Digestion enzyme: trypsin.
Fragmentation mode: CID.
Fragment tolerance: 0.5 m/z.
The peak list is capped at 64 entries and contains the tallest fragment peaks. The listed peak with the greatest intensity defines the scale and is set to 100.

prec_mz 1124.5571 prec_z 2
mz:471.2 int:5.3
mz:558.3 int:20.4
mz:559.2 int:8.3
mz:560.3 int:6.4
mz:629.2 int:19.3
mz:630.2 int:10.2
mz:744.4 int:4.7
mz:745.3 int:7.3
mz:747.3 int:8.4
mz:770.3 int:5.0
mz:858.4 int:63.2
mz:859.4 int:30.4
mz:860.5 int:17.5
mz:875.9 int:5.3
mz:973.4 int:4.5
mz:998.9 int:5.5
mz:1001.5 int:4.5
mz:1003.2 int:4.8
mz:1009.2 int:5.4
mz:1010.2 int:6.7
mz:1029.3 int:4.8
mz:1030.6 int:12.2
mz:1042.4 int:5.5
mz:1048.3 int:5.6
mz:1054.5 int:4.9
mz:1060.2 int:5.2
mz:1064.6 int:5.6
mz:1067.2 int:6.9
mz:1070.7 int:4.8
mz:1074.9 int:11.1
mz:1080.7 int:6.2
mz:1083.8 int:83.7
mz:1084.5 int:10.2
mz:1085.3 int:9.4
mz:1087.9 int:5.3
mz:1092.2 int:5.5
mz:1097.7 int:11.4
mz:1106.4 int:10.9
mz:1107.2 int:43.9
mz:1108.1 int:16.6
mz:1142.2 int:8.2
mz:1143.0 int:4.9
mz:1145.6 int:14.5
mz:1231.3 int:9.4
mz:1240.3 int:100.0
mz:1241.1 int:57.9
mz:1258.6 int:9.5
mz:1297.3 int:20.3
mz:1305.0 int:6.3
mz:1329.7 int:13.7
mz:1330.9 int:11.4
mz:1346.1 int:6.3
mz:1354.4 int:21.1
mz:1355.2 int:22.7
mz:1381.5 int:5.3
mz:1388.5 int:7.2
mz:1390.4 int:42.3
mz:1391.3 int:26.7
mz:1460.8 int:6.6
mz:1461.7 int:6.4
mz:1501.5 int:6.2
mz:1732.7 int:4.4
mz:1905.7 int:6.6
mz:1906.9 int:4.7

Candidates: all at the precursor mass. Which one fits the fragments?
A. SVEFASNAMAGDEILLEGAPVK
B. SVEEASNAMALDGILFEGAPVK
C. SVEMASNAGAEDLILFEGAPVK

Candidate B. Matched b and y ion counts: 5 for A, 15 for B and 9 for C.

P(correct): 99%
Identified fragments: 860.5 [y8]; 1145.6 [y11]; 1329.7 [y13]; 1030.6 [y10]; 1330.9 [y13 iso1]; 1258.6 [y12]; 747.3 [y7]; 1460.8 [y14]; 1461.7 [y14 iso1]; 471.2 [y5]; 770.3 [b8-H2O]